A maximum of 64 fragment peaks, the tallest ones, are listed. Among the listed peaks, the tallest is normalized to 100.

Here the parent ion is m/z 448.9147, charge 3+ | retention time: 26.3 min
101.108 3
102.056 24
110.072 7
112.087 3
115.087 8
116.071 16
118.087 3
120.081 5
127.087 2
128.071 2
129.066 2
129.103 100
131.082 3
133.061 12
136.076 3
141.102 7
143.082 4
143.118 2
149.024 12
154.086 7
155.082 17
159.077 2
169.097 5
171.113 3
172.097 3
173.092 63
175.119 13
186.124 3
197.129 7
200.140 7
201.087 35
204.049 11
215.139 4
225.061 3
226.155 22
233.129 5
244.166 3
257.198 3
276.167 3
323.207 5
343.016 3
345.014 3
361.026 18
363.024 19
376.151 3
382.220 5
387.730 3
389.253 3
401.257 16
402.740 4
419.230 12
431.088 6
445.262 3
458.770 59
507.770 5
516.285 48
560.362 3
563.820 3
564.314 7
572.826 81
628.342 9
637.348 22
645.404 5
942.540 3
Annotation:
* 572.826 = y9++
* 173.092 = a2
* 458.770 = y7++
* 516.285 = y8++
* 201.087 = b2
* 102.056 = immonium E
* 637.348 = y10++
* 401.257 = y6++
* 175.119 = y1
* 628.342 = y10-H2O++
* 197.129 = int(LT-H2O)
* 564.314 = y9-NH3++
* 507.770 = y8-NH3++
* 323.207 = y5++
* 645.404 = y5
* 382.220 = y9+++
* 215.139 = int(LT)
* 101.108 = immonium K
* 389.253 = y3
* 563.820 = y9-H2O++
* 112.087 = immonium R-NH3
* 186.124 = y3-H2O++
* 276.167 = y2
Rank 1: AEIDDRKQLTR
Match confidence: confident, 99%
Other possibilities: nothing close
Elemental formula: C55H97N19O20
Precursor mass error: +4.9 ppm
Matched intensity: 54%
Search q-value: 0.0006
Protein match: Regulation of nuclear pre-mRNA domain-containing protein 1A (RPRD1A, Q96P16)
Protein positions: 232-242
Species: Homo sapiens

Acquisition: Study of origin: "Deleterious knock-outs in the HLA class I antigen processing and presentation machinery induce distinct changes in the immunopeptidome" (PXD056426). The sample under study is from Homo sapiens. Experimental condition: strain: HAP1; material: cultured cells; extract: HLA class I immunopeptides (W6/32 immunoprecipitation). No protease was added before measurement. Measured on Q Exactive HF (HCD).